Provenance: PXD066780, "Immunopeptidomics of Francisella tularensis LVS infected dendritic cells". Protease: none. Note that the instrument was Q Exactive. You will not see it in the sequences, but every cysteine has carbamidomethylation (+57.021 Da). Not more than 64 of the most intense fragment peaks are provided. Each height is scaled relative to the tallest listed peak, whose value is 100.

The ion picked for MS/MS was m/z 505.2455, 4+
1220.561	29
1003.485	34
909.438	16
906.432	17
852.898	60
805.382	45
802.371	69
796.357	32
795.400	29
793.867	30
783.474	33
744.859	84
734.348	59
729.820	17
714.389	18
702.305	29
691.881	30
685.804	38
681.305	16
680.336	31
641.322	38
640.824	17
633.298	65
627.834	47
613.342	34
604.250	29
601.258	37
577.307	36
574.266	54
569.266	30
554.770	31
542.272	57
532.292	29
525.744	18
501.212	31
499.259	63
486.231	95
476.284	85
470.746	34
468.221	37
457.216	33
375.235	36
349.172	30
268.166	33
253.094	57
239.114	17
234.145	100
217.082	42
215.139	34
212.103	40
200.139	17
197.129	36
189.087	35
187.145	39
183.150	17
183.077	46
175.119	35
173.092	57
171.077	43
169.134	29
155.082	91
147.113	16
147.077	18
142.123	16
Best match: EAITDEERAPTATFHDSK (0.90)
PTMs: none
Mass error: +6.9 ppm
Bonds covered: 14 of 17
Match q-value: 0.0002
From protein: WD repeat and FYVE domain-containing protein 2 (Wdfy2, Q8BUB4)
Location: 349-366
Protein's organism: Mus musculus
Neutral mass: 2016.953 Da
Order taken from the database: E1-A2, E7-A9
Labelled peaks: 234.145 [y2] | 486.231 [y4] | 744.859 [y13++] | 802.371 [y14++] | 633.298 [y5] | 852.898 [y15++] | 734.348 [y6] | 173.092 [a2] | 183.077 [b2-H2O] | 805.382 [y7] | 468.221 [y4-H2O] | 1003.485 [y9] | 457.216 [internal-ATFH] | 680.336 [y12++] | 501.212 [internal-TFHD] | 349.172 [y3] | 906.432 [y8] | 147.113 [y1] | 909.438 [y16++]